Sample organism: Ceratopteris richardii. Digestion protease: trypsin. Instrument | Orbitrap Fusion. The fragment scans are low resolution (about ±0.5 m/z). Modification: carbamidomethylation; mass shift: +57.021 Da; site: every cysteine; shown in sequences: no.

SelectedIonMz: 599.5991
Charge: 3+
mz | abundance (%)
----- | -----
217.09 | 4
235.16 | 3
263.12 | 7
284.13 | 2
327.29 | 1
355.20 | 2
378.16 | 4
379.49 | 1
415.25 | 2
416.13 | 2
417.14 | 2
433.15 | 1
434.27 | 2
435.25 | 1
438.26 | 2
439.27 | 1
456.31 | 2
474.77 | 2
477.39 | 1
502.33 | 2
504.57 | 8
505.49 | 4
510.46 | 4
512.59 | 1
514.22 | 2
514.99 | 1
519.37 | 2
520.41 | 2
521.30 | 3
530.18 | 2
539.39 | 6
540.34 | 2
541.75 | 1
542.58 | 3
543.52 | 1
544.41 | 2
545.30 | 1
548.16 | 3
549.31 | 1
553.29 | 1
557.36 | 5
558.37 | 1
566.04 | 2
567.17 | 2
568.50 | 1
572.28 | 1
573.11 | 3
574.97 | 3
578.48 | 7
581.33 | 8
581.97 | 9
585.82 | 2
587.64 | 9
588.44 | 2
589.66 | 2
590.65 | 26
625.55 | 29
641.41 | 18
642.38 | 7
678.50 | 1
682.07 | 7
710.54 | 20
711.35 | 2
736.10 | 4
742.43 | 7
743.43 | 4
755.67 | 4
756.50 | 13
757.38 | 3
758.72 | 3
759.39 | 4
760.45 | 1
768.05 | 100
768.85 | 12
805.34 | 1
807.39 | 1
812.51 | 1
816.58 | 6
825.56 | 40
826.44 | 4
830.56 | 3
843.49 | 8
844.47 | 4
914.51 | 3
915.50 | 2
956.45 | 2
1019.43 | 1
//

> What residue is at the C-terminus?
Lysine [K].

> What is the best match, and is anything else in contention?
* FDDGLTESQM(+15.99)LEHMK [95%]

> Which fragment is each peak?
510.46 y8²⁺ | 574.97 y9²⁺ | 625.55 y10²⁺ | 682.07 y11²⁺ | 710.54 y12²⁺ | 768.05 y13²⁺ | 825.56 y14²⁺ | 263.12 b2 | 378.16 b3 | 548.16 b5 | 530.18 b5-H2O | 235.16 a2 | 549.31 b5 isotope

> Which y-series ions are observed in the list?
y8, y9, y10, y11, y12, y13 and y14.